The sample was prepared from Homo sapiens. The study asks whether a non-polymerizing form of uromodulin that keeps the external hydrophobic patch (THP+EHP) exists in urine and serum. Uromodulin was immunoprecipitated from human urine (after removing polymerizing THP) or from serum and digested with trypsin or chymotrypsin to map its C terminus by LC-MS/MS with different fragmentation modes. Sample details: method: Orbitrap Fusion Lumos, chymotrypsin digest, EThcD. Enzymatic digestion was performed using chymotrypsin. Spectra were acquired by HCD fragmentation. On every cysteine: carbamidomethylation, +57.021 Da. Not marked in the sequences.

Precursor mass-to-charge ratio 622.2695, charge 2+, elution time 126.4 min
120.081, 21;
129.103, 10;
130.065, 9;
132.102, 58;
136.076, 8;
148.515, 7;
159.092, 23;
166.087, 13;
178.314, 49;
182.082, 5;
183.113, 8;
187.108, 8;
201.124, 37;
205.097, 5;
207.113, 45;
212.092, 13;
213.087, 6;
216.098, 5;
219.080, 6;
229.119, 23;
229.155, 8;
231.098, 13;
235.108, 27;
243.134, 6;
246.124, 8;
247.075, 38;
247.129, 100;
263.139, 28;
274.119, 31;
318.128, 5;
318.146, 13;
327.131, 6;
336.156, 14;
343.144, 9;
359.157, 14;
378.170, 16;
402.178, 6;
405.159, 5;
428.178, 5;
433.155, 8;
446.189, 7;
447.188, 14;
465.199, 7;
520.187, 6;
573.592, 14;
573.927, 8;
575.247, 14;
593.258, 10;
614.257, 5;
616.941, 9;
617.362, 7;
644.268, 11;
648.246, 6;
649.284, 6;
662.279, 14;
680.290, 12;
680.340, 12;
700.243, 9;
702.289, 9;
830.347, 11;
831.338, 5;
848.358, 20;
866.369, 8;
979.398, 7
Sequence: SFTEQSWMDL
Probability correct: 99%
Lower-ranked matches: nothing close
Modified residues: none
Precursor mass error: +1.4 ppm
Bond coverage: 8 of 9
From protein: Sushi domain-containing protein 2 (SUSD2, Q9UGT4)
Species: Homo sapiens
Neutral mass: 1242.524 Da
Fragment annotation:
120.081, 21 (imm. F);
129.103, 10 (?);
130.065, 9 (?);
132.102, 58 (y1);
136.076, 8 (?);
148.515, 7 (?);
159.092, 23 (imm. W);
166.087, 13 (?);
178.314, 49 (?);
182.082, 5 (?);
183.113, 8 (?);
187.108, 8 (?);
201.124, 37 (?);
205.097, 5 (?);
207.113, 45 (a2);
212.092, 13 (?);
213.087, 6 (internal TE-18);
216.098, 5 (internal QS);
219.080, 6 (internal MD-28);
229.119, 23 (y2-18);
229.155, 8 (?);
231.098, 13 (internal TE);
235.108, 27 (b2);
243.134, 6 (?);
246.124, 8 (internal SW-28);
247.075, 38 (internal MD);
247.129, 100 (y2);
263.139, 28 (?);
274.119, 31 (internal SW);
318.128, 5 (internal WM);
318.146, 13 (b3-18);
327.131, 6 (?);
336.156, 14 (b3);
343.144, 9 (?);
359.157, 14 (internal TEQ);
378.170, 16 (y3);
402.178, 6 (internal QSW);
405.159, 5 (internal SWM);
428.178, 5 (?);
433.155, 8 (internal WMD);
446.189, 7 (internal TEQS);
447.188, 14 (b4-18);
465.199, 7 (b4);
520.187, 6 (internal SWMD);
573.592, 14 (?);
573.927, 8 (?);
575.247, 14 (b5-18);
593.258, 10 (b5);
614.257, 5 (?);
616.941, 9 (?);
617.362, 7 (?);
644.268, 11 (?);
648.246, 6 (?);
649.284, 6 (?);
662.279, 14 (b6-18);
680.290, 12 (b6);
680.340, 12 (?);
700.243, 9 (?);
702.289, 9 (?);
830.347, 11 (?);
831.338, 5 (?);
848.358, 20 (b7-18);
866.369, 8 (b7);
979.398, 7 (b8-18)